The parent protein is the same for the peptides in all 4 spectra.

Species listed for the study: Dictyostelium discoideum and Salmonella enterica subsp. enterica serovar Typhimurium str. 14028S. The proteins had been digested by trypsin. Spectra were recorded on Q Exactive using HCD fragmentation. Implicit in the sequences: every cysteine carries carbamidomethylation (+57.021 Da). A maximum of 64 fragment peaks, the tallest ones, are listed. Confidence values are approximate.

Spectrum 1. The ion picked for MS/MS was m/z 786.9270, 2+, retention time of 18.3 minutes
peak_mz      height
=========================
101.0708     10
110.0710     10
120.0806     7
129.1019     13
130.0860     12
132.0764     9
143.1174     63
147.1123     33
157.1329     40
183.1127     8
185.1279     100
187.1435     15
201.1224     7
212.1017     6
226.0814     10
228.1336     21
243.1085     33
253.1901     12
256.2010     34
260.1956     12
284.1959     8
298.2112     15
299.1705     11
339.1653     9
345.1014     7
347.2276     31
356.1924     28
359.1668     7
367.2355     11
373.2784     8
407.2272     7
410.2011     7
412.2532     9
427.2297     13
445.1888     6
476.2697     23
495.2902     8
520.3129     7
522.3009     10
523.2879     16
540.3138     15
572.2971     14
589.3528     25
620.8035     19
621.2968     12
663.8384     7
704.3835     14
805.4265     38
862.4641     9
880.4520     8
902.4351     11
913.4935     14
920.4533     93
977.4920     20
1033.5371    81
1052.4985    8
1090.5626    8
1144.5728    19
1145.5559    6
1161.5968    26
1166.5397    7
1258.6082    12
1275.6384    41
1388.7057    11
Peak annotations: y1+ +K (147.1123), y2+ +L (260.1956), y3+ +S (347.2276), y4+ +E (476.2697), y5+ +I (589.3528), y6+ +D (704.3835), y7+ +T (805.4265), y8+ +D (920.4533), y9+ +L (1033.5371), y10+ +Q (1161.5968), y11+ +N (1275.6384), b2+ +IA (185.1279), b3+ +L (298.2112), b4+ +N (412.2532), b5+ +Q (540.3138), y1-H2O+ (129.1019), y1-NH3+ (130.0860), y8-H2O+ (902.4351), y10-NH3+ (1144.5728), y10-H2O++ (572.2971), y11-NH3+ (1258.6082), b5-H2O+ (522.3009), b5-NH3+ (523.2879), a2+ (157.1329), internal SL-H2O (183.1127), internal SL (201.1224), internal LN (228.1336), internal NQ (243.1085), internal ALN (299.1705), internal LNQ (356.1924), internal ALNQ (427.2297), internal LDTD (445.1888), immonium Q (101.0708)
Best hit: IALNQLDTDIESLK
How sure: confident
Other candidates: none

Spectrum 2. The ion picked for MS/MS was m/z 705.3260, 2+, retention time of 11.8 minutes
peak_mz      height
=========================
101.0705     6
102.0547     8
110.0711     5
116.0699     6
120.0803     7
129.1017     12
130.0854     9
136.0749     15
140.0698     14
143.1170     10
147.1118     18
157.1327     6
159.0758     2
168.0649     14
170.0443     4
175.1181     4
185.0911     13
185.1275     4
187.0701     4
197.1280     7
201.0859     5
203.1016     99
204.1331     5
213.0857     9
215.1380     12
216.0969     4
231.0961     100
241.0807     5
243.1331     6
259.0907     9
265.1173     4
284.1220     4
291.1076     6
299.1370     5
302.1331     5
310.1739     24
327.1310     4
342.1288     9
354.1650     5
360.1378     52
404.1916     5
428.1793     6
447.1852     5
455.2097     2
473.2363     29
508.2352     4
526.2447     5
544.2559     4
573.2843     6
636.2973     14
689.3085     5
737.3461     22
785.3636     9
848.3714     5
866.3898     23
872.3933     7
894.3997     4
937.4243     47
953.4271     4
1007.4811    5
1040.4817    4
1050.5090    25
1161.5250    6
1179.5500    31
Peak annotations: y1+ +K (147.1118), y2+ +Y (310.1739), y3+ +Y (473.2363), y4+ +Y (636.2973), y5+ +T (737.3461), y6+ +E (866.3898), y8+ +LA (1050.5090), y9+ +E (1179.5500), b2+ +TE (231.0961), b3+ +E (360.1378), b5+ +LA (544.2559), y1-H2O+ (129.1017), y1-NH3+ (130.0854), y6-H2O+ (848.3714), b2-H2O+ (213.0857), b3-H2O+ (342.1288), b4-H2O+ (455.2097), b5-H2O+ (526.2447), a2+ (203.1016), internal LA-CO (157.1327), internal LA (185.1275), internal AE (201.0859), internal EL-CO (215.1380), internal EE-H2O (241.0807), internal EL (243.1331), internal EE (259.0907), internal TY (265.1173), internal AET-H2O (284.1220), internal YY-CO (299.1370), internal AET (302.1331), internal YY (327.1310), internal TYY (428.1793), immonium E (102.0547), immonium Y (136.0749)
Best hit: TEELAETYYYK
How sure: confident
Other candidates: none

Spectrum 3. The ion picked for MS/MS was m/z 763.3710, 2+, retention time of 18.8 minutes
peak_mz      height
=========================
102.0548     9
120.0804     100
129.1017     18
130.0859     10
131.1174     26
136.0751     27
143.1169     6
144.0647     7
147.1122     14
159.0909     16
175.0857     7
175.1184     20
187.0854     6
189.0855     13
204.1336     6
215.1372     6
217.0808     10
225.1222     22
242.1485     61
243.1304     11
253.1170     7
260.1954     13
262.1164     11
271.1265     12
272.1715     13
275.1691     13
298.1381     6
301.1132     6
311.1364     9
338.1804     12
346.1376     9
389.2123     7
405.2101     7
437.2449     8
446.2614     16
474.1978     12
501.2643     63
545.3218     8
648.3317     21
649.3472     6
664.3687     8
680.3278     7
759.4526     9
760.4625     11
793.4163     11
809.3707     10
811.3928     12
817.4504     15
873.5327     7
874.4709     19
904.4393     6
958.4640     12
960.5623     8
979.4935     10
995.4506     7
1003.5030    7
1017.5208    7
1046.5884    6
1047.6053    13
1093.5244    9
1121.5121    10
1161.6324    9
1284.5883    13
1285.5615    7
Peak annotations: y1+ +K (147.1122), y2+ +G (204.1336), y3+ +A (275.1691), y5+ +PE (501.2643), y6+ +F (648.3317), y7+ +Y (811.3928), y8+ +F (958.4640), y9+ +Y (1121.5121), y10+ +Y (1284.5883), b2+ +LQ (242.1485), b3+ +Y (405.2101), y1-H2O+ (129.1017), y1-NH3+ (130.0859), b2-NH3+ (225.1222), internal PEA (298.1381), internal YF (311.1364), internal YYF (474.1978), immonium E (102.0548), immonium F (120.0804), immonium Y (136.0751)
Best hit: LQYYFYFPEAGK
How sure: confident
Other candidates: none

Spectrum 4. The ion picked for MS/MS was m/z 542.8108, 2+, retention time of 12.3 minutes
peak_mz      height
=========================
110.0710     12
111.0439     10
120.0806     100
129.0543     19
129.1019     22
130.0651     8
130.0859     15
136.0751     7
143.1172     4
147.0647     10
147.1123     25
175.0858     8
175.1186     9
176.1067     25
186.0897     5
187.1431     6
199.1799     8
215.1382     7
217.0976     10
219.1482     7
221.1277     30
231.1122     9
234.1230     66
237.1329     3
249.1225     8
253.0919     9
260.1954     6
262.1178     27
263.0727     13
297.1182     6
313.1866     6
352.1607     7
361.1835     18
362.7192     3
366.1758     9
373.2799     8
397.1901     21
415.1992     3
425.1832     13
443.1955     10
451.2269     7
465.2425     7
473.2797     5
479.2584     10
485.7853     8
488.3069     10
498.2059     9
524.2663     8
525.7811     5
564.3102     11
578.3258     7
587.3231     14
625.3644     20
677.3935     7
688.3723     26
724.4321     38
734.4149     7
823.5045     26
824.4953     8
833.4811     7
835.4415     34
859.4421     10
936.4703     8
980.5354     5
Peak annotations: y1+ +K (147.1123), y2+ +L (260.1954), y3+ +L (373.2799), y4+ +D (488.3069), y5+ +H (625.3644), y5++ (313.1866), y6+ +V (724.4321), y6++ (362.7192), y7+ +V (823.5045), y8++ +F (485.7853), b2+ +NF (262.1178), b3+ +V (361.1835), y1-H2O+ (129.1019), y1-NH3+ (130.0859), a2+ (234.1230), internal VH (237.1329), internal HD (253.0919), internal VHD (352.1607), internal HDL (366.1758), internal VVHD (451.2269), internal VHDL (465.2425), internal HDLL (479.2584), immonium H (110.0710), immonium F (120.0806)
Best hit: NFVVHDLLK
How sure: confident
Other candidates: none

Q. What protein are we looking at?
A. Actin-binding protein F (abpF, Q54ET6, Dictyostelium discoideum).